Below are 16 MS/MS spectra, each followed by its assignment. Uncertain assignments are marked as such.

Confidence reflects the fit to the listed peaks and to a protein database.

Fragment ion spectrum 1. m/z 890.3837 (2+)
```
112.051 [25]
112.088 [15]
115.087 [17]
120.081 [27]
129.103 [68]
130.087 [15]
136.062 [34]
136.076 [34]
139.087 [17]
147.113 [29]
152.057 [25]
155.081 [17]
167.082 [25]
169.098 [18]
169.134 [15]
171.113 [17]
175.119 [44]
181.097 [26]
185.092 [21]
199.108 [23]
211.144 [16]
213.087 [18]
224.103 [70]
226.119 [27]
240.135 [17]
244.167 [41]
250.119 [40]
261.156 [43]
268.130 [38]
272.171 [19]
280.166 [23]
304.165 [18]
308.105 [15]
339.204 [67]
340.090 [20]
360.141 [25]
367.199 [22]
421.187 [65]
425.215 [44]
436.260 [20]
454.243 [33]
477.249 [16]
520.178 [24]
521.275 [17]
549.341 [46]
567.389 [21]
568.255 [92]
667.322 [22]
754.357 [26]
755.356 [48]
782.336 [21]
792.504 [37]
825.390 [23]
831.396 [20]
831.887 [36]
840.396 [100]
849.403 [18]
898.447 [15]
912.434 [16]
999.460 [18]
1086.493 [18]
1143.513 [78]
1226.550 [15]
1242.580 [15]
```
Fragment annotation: 147.113 -> y1 +K; 261.156 -> y2 +N; 421.187 -> y3 +C(cam); 568.255 -> y4 +F; 667.322 -> y5 +V; 754.357 -> y6 +S; 825.390 -> y7 +A; 912.434 -> y8 +S; 999.460 -> y9 +S; 1086.493 -> y10 +S; 1143.513 -> y11 +G; 1242.580 -> y12 +V; 340.090 -> b3 +ATS(ph); 129.103 -> y1-H2O; 130.087 -> y1-NH3; 755.356 -> y15-H3PO4^2; 155.081 -> b2-H2O; 520.178 -> b5-H2O; 120.081 -> Imm-F
Call: ATS(ph)PTVGSSSASVFC(cam)NK
Probability correct: 90%
Not ruled out: AT(ph)SPTVGSSSASVFC(cam)NK, 5%
These differ only in where the modification sits.
Formula: C70H115N20O30PS
Precursor error: -1.0 ppm
Share of listed intensity explained: 34%
Bond coverage: 13 of 16
Measured neutral mass: 1778.753 Da

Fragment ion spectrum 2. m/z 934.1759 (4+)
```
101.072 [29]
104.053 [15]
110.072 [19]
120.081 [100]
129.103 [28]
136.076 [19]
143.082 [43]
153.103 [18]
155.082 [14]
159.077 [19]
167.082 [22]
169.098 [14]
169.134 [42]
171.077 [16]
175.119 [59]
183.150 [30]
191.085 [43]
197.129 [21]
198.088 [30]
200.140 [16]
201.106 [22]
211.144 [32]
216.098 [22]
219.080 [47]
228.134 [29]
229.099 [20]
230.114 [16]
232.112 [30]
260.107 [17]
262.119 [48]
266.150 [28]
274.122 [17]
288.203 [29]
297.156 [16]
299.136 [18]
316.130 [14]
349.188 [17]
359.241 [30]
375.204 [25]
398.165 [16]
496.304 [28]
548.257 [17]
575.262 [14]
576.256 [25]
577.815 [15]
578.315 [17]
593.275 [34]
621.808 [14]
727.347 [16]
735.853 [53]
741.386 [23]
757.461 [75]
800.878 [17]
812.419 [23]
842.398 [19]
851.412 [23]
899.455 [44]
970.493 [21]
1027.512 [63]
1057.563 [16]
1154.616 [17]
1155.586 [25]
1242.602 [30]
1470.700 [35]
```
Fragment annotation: -
Call: no reliable match
Measured neutral mass: 3732.674 Da

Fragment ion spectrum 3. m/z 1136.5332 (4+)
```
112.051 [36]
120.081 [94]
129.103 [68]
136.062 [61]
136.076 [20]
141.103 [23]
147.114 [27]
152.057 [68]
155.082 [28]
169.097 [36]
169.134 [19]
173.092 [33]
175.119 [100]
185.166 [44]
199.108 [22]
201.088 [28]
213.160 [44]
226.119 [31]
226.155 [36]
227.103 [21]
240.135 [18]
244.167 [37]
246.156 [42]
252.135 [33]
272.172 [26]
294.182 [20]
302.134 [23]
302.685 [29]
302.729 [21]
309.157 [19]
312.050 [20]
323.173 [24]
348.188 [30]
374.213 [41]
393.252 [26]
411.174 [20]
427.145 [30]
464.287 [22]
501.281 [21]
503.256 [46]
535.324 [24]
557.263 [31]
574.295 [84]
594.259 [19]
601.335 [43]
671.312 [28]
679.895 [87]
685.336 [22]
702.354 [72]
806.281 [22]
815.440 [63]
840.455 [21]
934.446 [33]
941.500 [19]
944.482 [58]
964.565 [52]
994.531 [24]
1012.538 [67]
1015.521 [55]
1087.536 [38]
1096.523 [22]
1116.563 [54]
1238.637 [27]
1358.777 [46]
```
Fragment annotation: -
Call: unknown
Measured neutral mass: 4542.104 Da

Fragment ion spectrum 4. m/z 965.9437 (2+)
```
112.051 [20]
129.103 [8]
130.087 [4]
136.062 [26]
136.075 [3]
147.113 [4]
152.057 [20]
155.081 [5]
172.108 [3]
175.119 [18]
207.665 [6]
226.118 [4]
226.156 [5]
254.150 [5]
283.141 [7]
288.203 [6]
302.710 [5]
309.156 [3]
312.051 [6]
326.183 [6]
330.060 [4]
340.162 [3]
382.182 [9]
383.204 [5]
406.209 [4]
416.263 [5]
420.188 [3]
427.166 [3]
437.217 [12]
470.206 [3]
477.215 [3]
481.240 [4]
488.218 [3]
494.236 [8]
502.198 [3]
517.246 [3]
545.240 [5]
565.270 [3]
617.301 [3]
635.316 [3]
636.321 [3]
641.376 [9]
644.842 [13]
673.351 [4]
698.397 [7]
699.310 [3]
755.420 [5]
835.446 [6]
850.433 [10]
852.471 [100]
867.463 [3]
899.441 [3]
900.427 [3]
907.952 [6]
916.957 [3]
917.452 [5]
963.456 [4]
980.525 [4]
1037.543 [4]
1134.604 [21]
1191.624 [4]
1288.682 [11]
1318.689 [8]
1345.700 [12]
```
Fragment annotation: 175.119 -> y1 +R; 288.203 -> y2 +I; 416.263 -> y3 +Q; 641.376 -> y5 +PQ; 698.397 -> y6 +G; 755.420 -> y7 +G; 852.471 -> y8 +P; 980.525 -> y9 +Q; 1037.543 -> y10 +G; 1134.604 -> y11 +P; 1191.624 -> y12 +G; 1288.682 -> y13 +P; 644.842 -> y13^2; 1345.700 -> y14 +G; 673.351 -> y14^2; 835.446 -> y8-NH3; 636.321 -> y13-NH3^2; 254.150 -> b3-H2O; 488.218 -> b5-H3PO4; 545.240 -> b6-H3PO4; 699.310 -> b8-H3PO4; 916.957 -> precursor-H3PO4^2; 155.081 -> int(GP); 226.118 -> int(QP); 283.141 -> int(PGQ); 309.156 -> int(GPGP); 340.162 -> int(GPGQ); 437.217 -> int(PGPGQ); 494.236 -> int(PGQPGG); 565.270 -> int(PGGPQQ); 917.452 -> precursor-H3PO4^2 iso1
Call: ASLS(ph)M(ox)GPGPGQPGGPQQIR
Probability correct: 55%
Not ruled out: AS(ph)LSM(ox)GPGPGQPGGPQQIR, 40%
These differ only in where the modification sits.
Measured neutral mass: 1929.873 Da

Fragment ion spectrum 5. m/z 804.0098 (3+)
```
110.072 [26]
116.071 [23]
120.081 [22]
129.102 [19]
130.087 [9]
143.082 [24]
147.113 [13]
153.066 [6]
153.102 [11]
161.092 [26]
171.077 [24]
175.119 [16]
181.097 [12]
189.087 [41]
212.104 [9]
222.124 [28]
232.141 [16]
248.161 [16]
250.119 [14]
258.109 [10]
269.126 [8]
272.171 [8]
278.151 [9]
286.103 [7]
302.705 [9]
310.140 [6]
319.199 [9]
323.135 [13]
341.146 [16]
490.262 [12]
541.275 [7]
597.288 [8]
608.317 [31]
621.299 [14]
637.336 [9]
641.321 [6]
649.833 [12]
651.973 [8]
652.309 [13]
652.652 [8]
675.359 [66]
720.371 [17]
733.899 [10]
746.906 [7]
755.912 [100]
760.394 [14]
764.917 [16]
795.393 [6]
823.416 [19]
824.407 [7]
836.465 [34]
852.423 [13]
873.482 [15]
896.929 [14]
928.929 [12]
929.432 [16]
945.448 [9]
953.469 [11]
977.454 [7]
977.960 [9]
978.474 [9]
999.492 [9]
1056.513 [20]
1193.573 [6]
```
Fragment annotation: 147.113 -> y1 +K; 248.161 -> y2 +T; 319.199 -> y3 +A; 490.262 -> y5 +GN; 637.336 -> y6 +F; 852.423 -> y9 +GSA; 999.492 -> y10 +F; 1056.513 -> y11 +G; 1193.573 -> y12 +H; 597.288 -> y12^2; 928.929 -> y18^2; 977.454 -> y19^2 +P; 189.087 -> b2 +ST; 129.102 -> y1-H2O; 130.087 -> y1-NH3; 116.071 -> y2-NH3^2; 652.309 -> y13-H2O^2; 896.929 -> y18-CH4SO^2; 945.448 -> y19-CH4SO^2; 171.077 -> b2-H2O; 258.109 -> b3-H2O; 161.092 -> a2; 110.072 -> Imm-H; 120.081 -> Imm-F; 929.432 -> y18^2 iso1; 977.960 -> y19^2 iso1; 978.474 -> y19^2 iso2
Call: STST(ph)PPSM(ox)FGQHGFGSAFGNATK
Probability correct: 55%
Not ruled out: STS(ph)TPPSM(ox)FGQHGFGSAFGNATK, 25%; S(ph)TSTPPSM(ox)FGQHGFGSAFGNATK, 10%
These differ only in where the modification sits.
Measured neutral mass: 2409.008 Da

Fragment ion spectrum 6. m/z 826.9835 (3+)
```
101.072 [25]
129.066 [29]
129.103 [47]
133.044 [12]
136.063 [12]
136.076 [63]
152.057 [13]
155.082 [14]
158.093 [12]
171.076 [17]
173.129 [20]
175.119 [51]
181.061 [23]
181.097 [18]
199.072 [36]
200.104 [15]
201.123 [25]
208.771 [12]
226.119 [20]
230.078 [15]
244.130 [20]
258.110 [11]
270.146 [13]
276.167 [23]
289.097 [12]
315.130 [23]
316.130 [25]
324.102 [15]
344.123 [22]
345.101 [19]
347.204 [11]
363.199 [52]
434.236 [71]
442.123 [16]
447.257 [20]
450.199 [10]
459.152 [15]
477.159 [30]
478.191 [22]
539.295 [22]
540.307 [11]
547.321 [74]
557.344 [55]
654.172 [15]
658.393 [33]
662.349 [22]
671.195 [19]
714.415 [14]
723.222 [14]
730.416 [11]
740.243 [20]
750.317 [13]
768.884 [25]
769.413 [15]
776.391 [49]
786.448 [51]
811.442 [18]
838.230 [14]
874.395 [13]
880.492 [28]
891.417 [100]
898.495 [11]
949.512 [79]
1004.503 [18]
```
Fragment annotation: 175.119 -> y1 +R; 276.167 -> y2 +T; 363.199 -> y3 +S; 434.236 -> y4 +A; 547.321 -> y5 +L; 662.349 -> y6 +D; 776.391 -> y7 +N; 891.417 -> y8 +D; 1004.503 -> y9 +I; 129.066 -> b2 +GA; 200.104 -> b3 +A; 315.130 -> b4 +D; 478.191 -> b5 +Y; 158.093 -> y1-NH3; 874.395 -> y8-NH3; 101.072 -> a2; 450.199 -> a5; 230.078 -> int(DN); 258.110 -> int(AAD); 324.102 -> int(YC(cam)); 344.123 -> int(NDN); 345.101 -> int(DND); 459.152 -> int(DNDN); 133.044 -> Imm-C(cam); 136.076 -> Imm-Y
Call: GAADYC(cam)PS(ph)DNDNDIDNDLASTR
Probability correct: 98%
Formula: C94H144N29O46PS
Precursor error: +0.3 ppm
Share of listed intensity explained: 47%
Bond coverage: 13 of 21
Measured neutral mass: 2477.929 Da

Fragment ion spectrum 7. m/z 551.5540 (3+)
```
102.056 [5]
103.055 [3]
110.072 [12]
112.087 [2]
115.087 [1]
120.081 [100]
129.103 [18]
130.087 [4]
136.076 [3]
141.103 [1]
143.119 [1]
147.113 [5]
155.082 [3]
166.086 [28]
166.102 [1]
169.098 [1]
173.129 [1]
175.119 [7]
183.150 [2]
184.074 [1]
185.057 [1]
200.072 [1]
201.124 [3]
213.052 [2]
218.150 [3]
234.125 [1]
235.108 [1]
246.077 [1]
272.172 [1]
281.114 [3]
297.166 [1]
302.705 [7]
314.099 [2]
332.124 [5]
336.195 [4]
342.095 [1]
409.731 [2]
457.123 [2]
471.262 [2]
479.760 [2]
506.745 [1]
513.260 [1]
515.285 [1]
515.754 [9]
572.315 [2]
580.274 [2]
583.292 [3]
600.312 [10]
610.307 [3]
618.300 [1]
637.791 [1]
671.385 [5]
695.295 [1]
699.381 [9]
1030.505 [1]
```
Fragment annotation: -
Call: no peptide assigned
Measured neutral mass: 1651.640 Da

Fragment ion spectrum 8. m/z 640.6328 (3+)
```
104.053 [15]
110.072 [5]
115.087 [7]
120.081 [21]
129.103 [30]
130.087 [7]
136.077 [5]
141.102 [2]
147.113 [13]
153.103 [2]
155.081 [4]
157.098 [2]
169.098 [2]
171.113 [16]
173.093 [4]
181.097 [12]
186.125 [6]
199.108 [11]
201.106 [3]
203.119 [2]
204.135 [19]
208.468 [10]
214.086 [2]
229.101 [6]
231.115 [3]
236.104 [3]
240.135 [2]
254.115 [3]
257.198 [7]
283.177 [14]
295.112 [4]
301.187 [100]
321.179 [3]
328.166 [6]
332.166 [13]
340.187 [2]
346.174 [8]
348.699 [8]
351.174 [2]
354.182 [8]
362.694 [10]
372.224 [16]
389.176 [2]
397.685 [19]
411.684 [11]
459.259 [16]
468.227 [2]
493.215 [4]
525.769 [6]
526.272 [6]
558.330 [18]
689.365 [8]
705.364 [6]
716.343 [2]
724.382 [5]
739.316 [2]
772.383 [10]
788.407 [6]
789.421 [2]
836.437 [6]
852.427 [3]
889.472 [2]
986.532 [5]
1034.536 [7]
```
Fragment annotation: 147.113 -> y1 +K; 204.135 -> y2 +G; 301.187 -> y3 +P; 372.224 -> y4 +A; 459.259 -> y5 +S; 558.330 -> y6 +V; 689.365 -> y7 +M; 836.437 -> y8 +F; 1034.536 -> y10 +PT; 257.198 -> b2 +KK; 129.103 -> b2^2; 739.316 -> b6; 130.087 -> y1-NH3; 186.125 -> y2-H2O; 283.177 -> y3-H2O; 493.215 -> b4-H2O; 321.179 -> b6-H3PO4^2; 141.102 -> int(AP-CO); 155.081 -> int(PG); 169.098 -> int(AP); 171.113 -> int(PT-CO); 181.097 -> int(PT-H2O); 199.108 -> int(PT); 201.106 -> int(PM-CO); 203.119 -> int(MV-CO); 229.101 -> int(PM); 231.115 -> int(MV); 328.166 -> int(PTF-H2O); 346.174 -> int(PTF); 104.053 -> Imm-M; 120.081 -> Imm-F
Call: KKSS(ph)PMM(ox)PTFMVSAPGK
Probability correct: 65%
Not ruled out: KKSS(ph)PMMPTFM(ox)VSAPGK, 20%; KKSS(ph)PM(ox)MPTFMVSAPGK, 10%; KKS(ph)SPMMPTFM(ox)VSAPGK, 5%
These differ only in where the modification sits.
Measured neutral mass: 1918.877 Da

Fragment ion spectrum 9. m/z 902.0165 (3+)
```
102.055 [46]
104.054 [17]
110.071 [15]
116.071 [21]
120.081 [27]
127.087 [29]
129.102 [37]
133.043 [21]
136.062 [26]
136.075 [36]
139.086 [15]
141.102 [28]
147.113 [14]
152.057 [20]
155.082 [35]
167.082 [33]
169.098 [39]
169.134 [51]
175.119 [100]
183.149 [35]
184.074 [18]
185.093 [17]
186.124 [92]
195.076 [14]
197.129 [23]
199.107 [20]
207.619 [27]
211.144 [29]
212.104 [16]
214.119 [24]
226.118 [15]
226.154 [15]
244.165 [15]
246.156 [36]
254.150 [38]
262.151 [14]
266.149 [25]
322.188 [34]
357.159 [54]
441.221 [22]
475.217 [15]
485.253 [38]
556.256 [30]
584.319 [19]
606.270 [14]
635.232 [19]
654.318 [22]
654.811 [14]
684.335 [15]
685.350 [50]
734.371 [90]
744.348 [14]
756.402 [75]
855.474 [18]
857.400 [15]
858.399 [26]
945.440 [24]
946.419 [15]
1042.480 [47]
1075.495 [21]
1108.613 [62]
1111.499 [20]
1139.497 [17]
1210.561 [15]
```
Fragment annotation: -
Call: unknown
Measured neutral mass: 2703.028 Da

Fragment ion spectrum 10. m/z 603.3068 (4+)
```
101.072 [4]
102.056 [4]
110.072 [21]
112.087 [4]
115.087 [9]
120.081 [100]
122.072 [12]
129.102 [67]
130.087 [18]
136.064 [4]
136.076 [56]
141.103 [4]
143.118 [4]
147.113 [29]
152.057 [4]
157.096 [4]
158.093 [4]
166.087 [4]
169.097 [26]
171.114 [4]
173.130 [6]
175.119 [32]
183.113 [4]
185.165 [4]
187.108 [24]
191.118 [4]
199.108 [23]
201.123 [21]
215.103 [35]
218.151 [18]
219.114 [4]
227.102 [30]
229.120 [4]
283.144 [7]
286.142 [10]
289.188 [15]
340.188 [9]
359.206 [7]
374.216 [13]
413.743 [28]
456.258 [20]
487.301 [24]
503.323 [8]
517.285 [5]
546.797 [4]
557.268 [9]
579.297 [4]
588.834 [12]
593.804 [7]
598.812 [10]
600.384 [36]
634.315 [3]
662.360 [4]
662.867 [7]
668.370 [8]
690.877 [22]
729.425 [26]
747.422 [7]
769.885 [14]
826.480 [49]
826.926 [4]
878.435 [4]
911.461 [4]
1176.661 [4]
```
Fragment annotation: -
Call: no reliable match
Measured neutral mass: 2409.198 Da

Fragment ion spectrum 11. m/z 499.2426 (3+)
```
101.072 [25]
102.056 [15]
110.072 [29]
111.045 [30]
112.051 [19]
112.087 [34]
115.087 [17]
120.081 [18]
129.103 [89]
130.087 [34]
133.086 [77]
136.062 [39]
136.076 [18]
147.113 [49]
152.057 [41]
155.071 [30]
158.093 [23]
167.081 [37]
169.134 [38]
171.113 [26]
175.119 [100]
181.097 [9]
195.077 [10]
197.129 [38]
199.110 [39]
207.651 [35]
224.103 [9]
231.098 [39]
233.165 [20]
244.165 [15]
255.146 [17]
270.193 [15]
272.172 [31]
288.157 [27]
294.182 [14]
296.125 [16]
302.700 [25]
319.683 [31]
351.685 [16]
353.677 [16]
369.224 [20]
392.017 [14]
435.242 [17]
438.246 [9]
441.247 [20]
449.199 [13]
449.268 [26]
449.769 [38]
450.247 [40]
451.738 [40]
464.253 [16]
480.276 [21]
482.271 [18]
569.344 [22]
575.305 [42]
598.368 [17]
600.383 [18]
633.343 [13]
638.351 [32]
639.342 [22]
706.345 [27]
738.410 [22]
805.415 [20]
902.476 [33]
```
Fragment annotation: -
Call: unassigned
Measured neutral mass: 1494.706 Da

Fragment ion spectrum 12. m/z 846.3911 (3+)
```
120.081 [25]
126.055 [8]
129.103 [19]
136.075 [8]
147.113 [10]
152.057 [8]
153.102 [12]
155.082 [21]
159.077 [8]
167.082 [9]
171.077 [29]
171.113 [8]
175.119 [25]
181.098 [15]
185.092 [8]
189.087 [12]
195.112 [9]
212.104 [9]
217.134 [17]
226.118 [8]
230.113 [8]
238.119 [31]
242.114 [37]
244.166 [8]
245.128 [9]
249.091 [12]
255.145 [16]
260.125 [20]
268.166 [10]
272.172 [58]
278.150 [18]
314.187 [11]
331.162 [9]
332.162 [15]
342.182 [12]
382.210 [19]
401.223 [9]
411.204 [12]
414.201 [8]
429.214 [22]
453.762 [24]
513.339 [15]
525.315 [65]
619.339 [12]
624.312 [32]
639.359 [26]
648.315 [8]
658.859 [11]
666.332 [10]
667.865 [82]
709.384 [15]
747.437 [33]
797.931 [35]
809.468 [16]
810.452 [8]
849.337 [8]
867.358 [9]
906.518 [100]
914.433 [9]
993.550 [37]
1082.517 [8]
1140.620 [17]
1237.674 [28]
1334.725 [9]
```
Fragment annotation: -
Call: unknown
Measured neutral mass: 2536.151 Da

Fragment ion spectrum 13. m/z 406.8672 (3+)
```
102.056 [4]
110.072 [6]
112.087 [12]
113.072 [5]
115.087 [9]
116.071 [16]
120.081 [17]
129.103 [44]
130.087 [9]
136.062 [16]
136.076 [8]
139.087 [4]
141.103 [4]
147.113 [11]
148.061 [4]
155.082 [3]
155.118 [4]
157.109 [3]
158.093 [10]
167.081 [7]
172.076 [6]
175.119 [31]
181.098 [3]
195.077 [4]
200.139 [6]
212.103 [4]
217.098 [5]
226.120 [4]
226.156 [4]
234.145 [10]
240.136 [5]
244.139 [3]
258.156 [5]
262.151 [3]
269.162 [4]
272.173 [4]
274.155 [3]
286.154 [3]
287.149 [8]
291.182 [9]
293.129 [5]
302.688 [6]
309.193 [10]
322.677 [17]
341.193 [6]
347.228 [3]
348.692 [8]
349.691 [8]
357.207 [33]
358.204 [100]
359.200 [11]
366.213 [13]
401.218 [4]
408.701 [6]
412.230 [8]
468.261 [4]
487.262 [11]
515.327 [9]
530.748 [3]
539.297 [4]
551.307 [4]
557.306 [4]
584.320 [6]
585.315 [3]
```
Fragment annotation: 175.119 -> y1 +R; 272.173 -> y2 +P; 401.218 -> y3 +E; 557.306 -> y4 +R; 357.207 -> y5^2 +R; 157.109 -> y1-H2O; 158.093 -> y1-NH3; 539.297 -> y4-H2O; 348.692 -> y5-NH3^2; 155.082 -> b2-CH4SO; 102.056 -> Imm-E; 112.087 -> Imm-R-NH3
Call: AM(ox)DATRREPR
Probability correct: 90%
Formula: C47H83N19O17S
Precursor error: -11.3 ppm
Share of listed intensity explained: 20%
Bond coverage: 5 of 9
Measured neutral mass: 1217.580 Da

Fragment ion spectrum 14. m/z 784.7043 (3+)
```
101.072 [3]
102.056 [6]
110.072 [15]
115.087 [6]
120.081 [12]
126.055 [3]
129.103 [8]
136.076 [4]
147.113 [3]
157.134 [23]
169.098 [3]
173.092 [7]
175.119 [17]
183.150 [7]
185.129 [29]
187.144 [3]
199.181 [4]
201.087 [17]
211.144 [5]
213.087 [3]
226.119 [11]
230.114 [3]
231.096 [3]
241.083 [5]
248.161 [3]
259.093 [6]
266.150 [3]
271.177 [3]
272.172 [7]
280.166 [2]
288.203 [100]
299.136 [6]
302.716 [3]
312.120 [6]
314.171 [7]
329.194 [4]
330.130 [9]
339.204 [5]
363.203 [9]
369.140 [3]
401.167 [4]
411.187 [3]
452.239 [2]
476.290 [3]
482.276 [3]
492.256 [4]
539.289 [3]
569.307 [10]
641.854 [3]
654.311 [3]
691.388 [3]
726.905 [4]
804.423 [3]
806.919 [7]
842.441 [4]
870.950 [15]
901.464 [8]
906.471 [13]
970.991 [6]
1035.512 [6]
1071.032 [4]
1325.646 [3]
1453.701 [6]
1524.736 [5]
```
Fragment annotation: 175.119 -> y1 +R; 288.203 -> y2 +I; 185.129 -> b2 +IA; 314.171 -> b3 +E; 271.177 -> y2-NH3; 569.307 -> y5-H3PO4; 641.854 -> y11-H3PO4^2; 691.388 -> y12-H3PO4^2; 726.905 -> y13-H3PO4^2; 806.919 -> y14-H3PO4^2; 842.441 -> y15-H3PO4^2; 870.950 -> y16-H3PO4^2; 906.471 -> y17-H3PO4^2; 970.991 -> y18-H3PO4^2; 1035.512 -> y19-H3PO4^2; 1071.032 -> y20-H3PO4^2; 157.134 -> a2; 173.092 -> int(AE-CO); 183.150 -> int(IP-CO); 201.087 -> int(AE); 211.144 -> int(IP); 231.096 -> int(EE-CO); 241.083 -> int(EE-H2O); 259.093 -> int(EE); 312.120 -> int(AEE-H2O); 330.130 -> int(AEE); 401.167 -> int(AEEA); 102.056 -> Imm-E
Call: IAEEAGAC(cam)AVMALERIPS(ph)DIR
Probability correct: 99%
Formula: C95H163N28O35PS2
Precursor error: -4.4 ppm
Share of listed intensity explained: 66%
Bond coverage: 4 of 20
Measured neutral mass: 2351.091 Da

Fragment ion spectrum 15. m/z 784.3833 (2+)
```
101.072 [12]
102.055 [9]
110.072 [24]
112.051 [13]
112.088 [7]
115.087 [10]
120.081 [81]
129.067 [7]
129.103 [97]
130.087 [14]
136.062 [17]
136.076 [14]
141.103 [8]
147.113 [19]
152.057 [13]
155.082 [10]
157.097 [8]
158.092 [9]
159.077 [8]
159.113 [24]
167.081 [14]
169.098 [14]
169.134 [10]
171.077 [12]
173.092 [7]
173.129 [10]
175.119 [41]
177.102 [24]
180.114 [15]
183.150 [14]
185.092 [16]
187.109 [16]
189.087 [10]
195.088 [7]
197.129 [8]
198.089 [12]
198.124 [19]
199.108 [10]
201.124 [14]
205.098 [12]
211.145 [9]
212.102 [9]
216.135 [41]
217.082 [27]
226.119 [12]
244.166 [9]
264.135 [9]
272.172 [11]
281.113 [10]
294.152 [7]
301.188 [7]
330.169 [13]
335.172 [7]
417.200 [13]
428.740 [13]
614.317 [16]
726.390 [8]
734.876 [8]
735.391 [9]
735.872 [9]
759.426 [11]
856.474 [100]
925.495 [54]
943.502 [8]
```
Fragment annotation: 175.119 -> y1 +R; 759.426 -> y6; 856.474 -> y7 +P; 428.740 -> y7^2; 217.082 -> b2 +TD; 330.169 -> b3 +L; 417.200 -> b4 +S; 158.092 -> y1-NH3; 925.495 -> y8-H3PO4; 614.317 -> b6-H3PO4; 189.087 -> a2; 735.391 -> precursor-H3PO4^2; 112.088 -> Imm-R-NH3
Call: TDLSKS(ph)PPC(cam)LTIR
Probability correct: 95%
Formula: C63H111N18O24PS
Precursor error: +2.8 ppm
Share of listed intensity explained: 29%
Bond coverage: 6 of 12
Measured neutral mass: 1566.752 Da

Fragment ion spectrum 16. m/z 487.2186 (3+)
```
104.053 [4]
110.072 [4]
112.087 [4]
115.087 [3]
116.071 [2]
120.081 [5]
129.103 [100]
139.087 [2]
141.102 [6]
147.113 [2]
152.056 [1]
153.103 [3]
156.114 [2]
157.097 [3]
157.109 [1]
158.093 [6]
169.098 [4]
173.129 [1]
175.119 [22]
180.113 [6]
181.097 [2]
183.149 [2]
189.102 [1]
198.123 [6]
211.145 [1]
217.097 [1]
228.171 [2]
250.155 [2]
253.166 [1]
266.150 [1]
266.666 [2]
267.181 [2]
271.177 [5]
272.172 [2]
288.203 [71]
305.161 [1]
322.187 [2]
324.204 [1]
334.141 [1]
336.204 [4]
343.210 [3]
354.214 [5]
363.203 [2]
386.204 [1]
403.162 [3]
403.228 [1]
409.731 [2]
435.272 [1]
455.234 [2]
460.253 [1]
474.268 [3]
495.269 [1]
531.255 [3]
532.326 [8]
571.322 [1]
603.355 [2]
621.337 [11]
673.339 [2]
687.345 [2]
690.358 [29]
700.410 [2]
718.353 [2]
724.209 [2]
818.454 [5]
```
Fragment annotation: -
Call: no confident match
Measured neutral mass: 1458.634 Da

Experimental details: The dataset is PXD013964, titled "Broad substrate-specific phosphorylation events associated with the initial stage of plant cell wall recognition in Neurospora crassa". organism=Neurospora crassa. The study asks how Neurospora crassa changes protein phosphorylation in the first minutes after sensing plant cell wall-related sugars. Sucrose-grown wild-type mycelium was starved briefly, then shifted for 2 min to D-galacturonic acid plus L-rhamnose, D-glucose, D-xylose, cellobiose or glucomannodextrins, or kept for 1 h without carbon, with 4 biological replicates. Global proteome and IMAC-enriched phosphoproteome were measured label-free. Instrument of acquisition: Q Exactive.